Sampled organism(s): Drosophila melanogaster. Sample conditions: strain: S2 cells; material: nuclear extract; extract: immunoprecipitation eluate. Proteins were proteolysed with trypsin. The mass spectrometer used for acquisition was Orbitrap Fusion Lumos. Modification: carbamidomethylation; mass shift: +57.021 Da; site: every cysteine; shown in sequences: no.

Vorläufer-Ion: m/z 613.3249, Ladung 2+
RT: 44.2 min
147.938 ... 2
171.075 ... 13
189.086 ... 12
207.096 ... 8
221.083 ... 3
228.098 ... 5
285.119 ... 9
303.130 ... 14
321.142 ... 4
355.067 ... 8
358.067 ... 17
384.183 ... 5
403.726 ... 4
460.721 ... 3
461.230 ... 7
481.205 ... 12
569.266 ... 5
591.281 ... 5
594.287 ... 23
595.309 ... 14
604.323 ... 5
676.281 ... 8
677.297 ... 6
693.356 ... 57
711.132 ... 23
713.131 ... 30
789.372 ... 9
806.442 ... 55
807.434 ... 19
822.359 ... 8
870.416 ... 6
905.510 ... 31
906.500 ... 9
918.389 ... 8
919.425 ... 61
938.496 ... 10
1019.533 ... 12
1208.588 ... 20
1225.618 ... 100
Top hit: DVHEIVLVGGST
Assignment confidence: firm
Mods: none | Calculated mass: 1224.6350 Da | Error: +0.2 ppm | Explained intensity: 35% | Bonds covered: 6 of 11 | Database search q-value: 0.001 | Neutral mass: 1224.635 Da | Cleavage: one end was not made by the enzyme | Stretches of unproven order: D1-E4, S11-T12
Ion assignments:
693.356  b6
806.442  b7
905.510  b8
594.287  b5
303.130  y4-H2O
189.086  y2-H2O
481.205  b4
207.096  y2
604.323  precursor-H2O++
403.726  b7++
321.142  y4